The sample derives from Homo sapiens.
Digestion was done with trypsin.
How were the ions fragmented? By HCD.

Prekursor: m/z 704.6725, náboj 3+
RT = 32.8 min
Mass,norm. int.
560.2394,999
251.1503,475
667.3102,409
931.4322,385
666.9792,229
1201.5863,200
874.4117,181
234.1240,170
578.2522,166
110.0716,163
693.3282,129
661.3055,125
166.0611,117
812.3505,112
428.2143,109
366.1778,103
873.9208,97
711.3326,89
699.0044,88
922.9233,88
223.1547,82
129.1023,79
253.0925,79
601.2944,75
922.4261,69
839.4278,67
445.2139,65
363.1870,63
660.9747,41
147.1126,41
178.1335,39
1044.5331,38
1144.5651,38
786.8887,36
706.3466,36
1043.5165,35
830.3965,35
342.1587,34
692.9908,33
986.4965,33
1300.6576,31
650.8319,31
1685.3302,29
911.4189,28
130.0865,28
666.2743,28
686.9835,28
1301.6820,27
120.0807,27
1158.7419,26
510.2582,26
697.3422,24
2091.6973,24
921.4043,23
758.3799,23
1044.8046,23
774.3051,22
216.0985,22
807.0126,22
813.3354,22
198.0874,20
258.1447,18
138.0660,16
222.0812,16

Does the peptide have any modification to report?
No reportable modification.

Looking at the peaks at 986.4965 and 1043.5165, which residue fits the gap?
The gap is 57.0200, which matches glycine (G), residue mass 57.0215.

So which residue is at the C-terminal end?
Lysine [K].

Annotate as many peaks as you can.
b2 = 251.1503 | y19+++ isotope = 667.3102 | y18++ = 931.4322 | y19+++ = 666.9792 | y11 = 1201.5863 | immonium H = 110.0716 | y6-H2O = 693.3282 | b8 = 812.3505 | b3 = 366.1778 | y17++ = 873.9208 | y6 = 711.3326 | y18-NH3++ = 922.9233 | a2 = 223.1547 | y1-H2O = 129.1023 | int(HD) = 253.0925 | y11++ = 601.2944 | y18-H2O++ = 922.4261 | y7 = 839.4278 | y3 = 363.1870 | y1 = 147.1126 | y10 = 1144.5651 | y15++ = 786.8887 | y13-NH3++ = 706.3466 | y9 = 1043.5165 | y16++ = 830.3965 | y8 = 986.4965 | y12 = 1300.6576 | y12++ = 650.8319 | b9 = 911.4189 | y1-NH3 = 130.0865 | immonium F = 120.0807 | y4 = 510.2582 | y14++ = 758.3799 | int(SQ) = 216.0985 | int(SQ-H2O) = 198.0874 | y2-H2O = 258.1447

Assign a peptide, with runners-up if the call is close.
* LHDSSGSQVGTGFKSNFSEK	99%